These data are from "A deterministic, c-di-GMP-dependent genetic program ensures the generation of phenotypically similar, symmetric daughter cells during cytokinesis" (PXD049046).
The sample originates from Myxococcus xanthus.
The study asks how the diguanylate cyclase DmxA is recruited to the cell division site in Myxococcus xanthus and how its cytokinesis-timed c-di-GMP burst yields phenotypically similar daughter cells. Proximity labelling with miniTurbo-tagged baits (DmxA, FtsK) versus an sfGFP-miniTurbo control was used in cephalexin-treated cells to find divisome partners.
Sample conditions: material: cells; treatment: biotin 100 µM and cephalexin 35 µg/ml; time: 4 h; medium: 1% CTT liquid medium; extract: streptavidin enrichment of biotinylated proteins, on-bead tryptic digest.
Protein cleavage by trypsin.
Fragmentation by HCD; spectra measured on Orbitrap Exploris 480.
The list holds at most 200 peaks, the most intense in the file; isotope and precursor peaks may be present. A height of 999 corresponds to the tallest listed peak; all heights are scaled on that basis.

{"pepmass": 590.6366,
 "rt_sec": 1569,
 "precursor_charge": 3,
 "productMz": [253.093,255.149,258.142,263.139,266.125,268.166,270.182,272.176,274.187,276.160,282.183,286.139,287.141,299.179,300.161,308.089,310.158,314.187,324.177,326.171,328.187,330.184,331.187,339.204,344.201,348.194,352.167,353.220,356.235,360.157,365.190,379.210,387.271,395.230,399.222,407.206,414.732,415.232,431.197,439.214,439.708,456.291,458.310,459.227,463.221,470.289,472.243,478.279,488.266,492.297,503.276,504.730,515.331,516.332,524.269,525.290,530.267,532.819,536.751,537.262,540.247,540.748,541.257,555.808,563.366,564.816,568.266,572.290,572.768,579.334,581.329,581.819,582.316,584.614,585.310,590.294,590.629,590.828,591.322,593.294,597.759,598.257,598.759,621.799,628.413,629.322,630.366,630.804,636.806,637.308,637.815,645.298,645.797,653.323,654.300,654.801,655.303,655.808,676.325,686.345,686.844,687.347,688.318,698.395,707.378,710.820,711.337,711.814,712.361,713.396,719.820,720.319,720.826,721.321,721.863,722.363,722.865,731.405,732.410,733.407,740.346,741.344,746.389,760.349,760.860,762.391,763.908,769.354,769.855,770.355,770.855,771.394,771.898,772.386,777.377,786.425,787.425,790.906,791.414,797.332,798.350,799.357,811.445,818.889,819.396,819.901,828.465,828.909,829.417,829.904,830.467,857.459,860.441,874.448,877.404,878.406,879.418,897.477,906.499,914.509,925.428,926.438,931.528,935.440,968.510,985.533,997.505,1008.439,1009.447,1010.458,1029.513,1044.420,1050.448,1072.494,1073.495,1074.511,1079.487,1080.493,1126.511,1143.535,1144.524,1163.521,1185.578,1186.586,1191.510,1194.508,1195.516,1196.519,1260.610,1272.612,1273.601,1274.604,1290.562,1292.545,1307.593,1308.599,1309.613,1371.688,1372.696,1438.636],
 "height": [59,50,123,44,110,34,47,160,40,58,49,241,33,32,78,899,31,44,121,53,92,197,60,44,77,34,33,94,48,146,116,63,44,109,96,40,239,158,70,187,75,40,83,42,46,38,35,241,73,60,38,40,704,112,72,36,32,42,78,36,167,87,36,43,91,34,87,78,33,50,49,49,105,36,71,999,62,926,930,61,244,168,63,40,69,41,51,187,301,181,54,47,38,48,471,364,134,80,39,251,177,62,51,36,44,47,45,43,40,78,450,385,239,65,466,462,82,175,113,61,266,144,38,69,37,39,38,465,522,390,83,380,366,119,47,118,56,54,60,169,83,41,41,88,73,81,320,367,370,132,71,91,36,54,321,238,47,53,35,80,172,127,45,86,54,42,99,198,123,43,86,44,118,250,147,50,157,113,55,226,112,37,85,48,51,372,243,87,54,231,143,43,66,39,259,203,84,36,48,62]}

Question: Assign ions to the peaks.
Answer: {"258.142": "y2-H2O", "270.182": "int. VAV", "286.139": "int. DVA", "287.141": "int. DVA iso1", "328.187": "b3", "348.194": "int. SLF", "399.222": "b4", "439.214": "y3", "463.221": "y7++", "478.279": "b9-H2O++", "536.751": "y8++", "568.266": "y4", "593.294": "y9++", "636.806": "y10++", "637.308": "y10++ iso1", "637.815": "y10++ iso2", "686.345": "y11++", "686.844": "y11++ iso1", "687.347": "y11++ iso2", "721.863": "y12++", "722.363": "y12++ iso1", "722.865": "y12++ iso2", "762.391": "y13-H2O++", "771.394": "y13++", "771.898": "y13++ iso1", "797.332": "y6", "828.909": "y14++", "829.417": "y14++ iso1", "925.428": "y7", "926.438": "y7 iso1", "1072.494": "y8", "1073.495": "y8 iso1", "1185.578": "y9", "1186.586": "y9 iso1", "1272.612": "y10", "1371.688": "y11", "1372.696": "y11 iso1"}

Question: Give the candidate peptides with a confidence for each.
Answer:
1. LDVAVSLFKNDEYEK, probability 99%
Probable second peptide in the scan: MVVMLDAMHSEEFTK (3+, m/z 589.94): b3 330.184, y3 395.230, y4 524.269, y6 740.346, y7 877.404, y9 1079.487, y10 1194.508, y11 1307.593, y12 1438.636